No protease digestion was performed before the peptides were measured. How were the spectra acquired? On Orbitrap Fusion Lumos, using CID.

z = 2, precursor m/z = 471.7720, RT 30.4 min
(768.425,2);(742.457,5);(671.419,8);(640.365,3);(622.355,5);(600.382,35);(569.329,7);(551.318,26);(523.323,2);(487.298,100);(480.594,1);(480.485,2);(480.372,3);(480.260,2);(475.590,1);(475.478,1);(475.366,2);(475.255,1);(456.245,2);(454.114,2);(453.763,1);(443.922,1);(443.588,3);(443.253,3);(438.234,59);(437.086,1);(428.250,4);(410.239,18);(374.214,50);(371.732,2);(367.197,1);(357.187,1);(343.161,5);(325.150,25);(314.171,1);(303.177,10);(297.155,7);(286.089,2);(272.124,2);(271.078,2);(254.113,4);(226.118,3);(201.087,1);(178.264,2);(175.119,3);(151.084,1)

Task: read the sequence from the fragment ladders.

At charge 2+, a precursor m/z of 471.7720 gives a neutral mass of 941.529 Da.

y series, C-terminal end first, starting from the mass of water plus a proton (19.018):
y1 175.119: +156.101 = R
y2 303.177: +128.058 = Q
y3 374.214: +71.037 = A
y4 487.298: +113.084 = L/I
y5 600.382: +113.084 = L/I
y6 671.419: +71.037 = A
y7 742.457: +71.038 = A
MH+ minus the last y ion: 200.08 = a gap that may be A + E, or C + P (this step gives no order)

b ladder, starting at 1.007 for a proton, read from the N-terminus:
b2 201.087: +200.080 = a gap that may be A + E, or C + P (this step gives no order)
b3 272.124: +71.037 = A
b4 343.161: +71.037 = A
b5 456.245: +113.084 = L/I
b6 569.329: +113.084 = L/I
b7 640.365: +71.036 = A
b8 768.425: +128.060 = Q
(MH+ - H2O) less the final b ion: 156.10 = R

Sequence with mass gaps: <200.080>AALLAQR. L is written for L/I.

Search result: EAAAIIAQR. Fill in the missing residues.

EA accounts for the 200.080 gap (calc. 200.080).
Its calculated mass is 941.529 Da, and the precursor gives 941.529.

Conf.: near certain, 99%
Annotated peaks:
175.119  y1
201.087  b2
254.113  b3-H2O
272.124  b3
303.177  y2
325.150  b4-H2O
343.161  b4
357.187  y3-NH3
371.732  y7^2
374.214  y3
428.250  a5
438.234  b5-H2O
456.245  b5
487.298  y4
551.318  b6-H2O
569.329  b6
600.382  y5
622.355  b7-H2O
640.365  b7
671.419  y6
742.457  y7
768.425  b8